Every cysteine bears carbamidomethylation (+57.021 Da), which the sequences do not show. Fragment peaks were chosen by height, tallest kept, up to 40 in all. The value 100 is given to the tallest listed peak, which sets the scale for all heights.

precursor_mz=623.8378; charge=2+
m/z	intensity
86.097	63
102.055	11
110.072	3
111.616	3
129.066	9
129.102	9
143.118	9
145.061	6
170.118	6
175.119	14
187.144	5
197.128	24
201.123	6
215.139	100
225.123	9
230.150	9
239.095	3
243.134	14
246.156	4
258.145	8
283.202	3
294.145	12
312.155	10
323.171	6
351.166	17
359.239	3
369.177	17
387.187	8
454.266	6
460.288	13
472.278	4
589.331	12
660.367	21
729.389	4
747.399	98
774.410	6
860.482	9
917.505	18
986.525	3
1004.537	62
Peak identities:
y1 +R: 175.12
y2 +A: 246.16
y3 +L: 359.24
y4 +T: 460.29
y5 +E: 589.33
y6 +A: 660.37
y7 +S: 747.40
y8 +I: 860.48
y9 +G: 917.51
y10 +S: 1004.54
b2 +EI: 243.13
b4 +SG: 387.19
y7-H2O: 729.39
y10-H2O: 986.53
b2-H2O: 225.12
b3-H2O: 312.16
b4-H2O: 369.18
a1: 102.06
a2: 215.14
internal SG: 145.06
internal IS: 201.12
internal ISG: 258.15
imm(L/I): 86.10
Assignment: EISGISAETLAR (confidence 99%)
Formula: C52H91N15O20
Calculated mass: 1245.6565 Da
Share of listed intensity explained: 79%
Bond coverage: 10 of 11
Protein: Cupin 2 conserved barrel domain protein (Cthe_0552, A3DCV9)
Residues: 17-28
Taxon: Acetivibrio thermocellus
Residues whose order the peaks leave open: E1-I2

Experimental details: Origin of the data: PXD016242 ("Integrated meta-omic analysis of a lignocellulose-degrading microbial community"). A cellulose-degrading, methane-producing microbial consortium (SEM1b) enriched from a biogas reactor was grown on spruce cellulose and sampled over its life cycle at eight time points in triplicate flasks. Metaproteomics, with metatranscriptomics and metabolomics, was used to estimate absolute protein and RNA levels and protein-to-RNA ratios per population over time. Sample conditions: organism: SEM1b microbial consortium (Ruminiclostridium thermocellum, Coprothermobacter proteolyticus, Methanothermobacter thermautotrophicus and others); material: cells from culture; medium: spruce cellulose medium; time: 13 h. Enzymatic digestion was performed using trypsin. Acquisition: HCD on Q Exactive.